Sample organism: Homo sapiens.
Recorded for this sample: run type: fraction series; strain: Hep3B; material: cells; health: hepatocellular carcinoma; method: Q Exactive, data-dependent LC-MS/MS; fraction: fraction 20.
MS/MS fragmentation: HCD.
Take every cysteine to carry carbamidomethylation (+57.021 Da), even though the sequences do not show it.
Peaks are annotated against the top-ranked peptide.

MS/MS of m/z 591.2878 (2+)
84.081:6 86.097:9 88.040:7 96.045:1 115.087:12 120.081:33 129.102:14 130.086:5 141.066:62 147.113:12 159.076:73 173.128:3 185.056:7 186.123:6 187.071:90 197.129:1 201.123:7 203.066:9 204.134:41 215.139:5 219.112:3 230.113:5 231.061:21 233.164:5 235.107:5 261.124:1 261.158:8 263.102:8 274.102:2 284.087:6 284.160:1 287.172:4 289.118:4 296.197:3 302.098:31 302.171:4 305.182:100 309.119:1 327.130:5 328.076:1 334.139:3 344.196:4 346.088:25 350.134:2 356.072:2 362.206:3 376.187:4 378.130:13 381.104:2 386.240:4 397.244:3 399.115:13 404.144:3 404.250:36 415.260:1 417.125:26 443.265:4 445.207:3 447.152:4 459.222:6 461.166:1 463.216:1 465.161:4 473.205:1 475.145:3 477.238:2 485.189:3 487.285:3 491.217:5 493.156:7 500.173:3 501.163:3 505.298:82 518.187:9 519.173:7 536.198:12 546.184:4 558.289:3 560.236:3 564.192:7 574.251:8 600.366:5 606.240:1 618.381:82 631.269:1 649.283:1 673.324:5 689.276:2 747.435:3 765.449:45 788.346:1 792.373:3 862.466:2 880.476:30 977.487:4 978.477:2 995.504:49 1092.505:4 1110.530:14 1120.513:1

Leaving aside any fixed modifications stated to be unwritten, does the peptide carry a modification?
No modifications to list.

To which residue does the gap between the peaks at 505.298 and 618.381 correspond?
The gap equals 113.083 and corresponds to leucine or isoleucine (L/I), which has a residue mass of 113.084.

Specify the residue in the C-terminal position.
K, lysine.

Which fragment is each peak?
147.11 y1 +K, 204.13 y2 +G, 305.18 y3 +T, 404.25 y4 +V, 505.30 y5 +T, 618.38 y6 +L, 765.45 y7 +F, 880.48 y8 +D, 995.50 y9 +D, 1110.53 y10 +D, 187.07 b2 +AD, 302.10 b3 +D, 417.13 b4 +D, 564.19 b5 +F, 129.10 y1-H2O, 130.09 y1-NH3, 186.12 y2-H2O, 287.17 y3-H2O, 386.24 y4-H2O, 487.29 y5-H2O, 600.37 y6-H2O, 747.44 y7-H2O, 862.47 y8-H2O, 977.49 y9-H2O, 978.48 y9-NH3, 284.09 b3-H2O, 399.12 b4-H2O, 546.18 b5-H2O, 159.08 a2, 274.10 a3, 536.20 a5, 173.13 TV-CO internal, 197.13 LT-H2O internal, 201.12 TV internal, 203.07 DD-CO internal, 215.14 LT internal, 231.06 DD internal, 233.16 FL-CO internal, 235.11 DF-CO internal, 261.16 FL internal, 263.10 DF internal, 284.16 TVT-H2O internal, 302.17 TVT internal, 344.20 FLT-H2O internal, 346.09 DDD internal, 362.21 FLT internal, 376.19 DFL internal, 378.13 DDF internal, 493.16 DDDF internal, 84.08 K-NH3 immonium, 86.10 L/I immonium, 88.04 D immonium, 120.08 F immonium

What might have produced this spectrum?
1. ADDDFLTVTGK | 99%

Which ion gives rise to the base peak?
m/z 305.182 is identified as y3, representing the last 3 residues (TGK), charge 1+.

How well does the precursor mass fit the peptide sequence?
Error -0.1 ppm vs. calculated m/z 591.2879.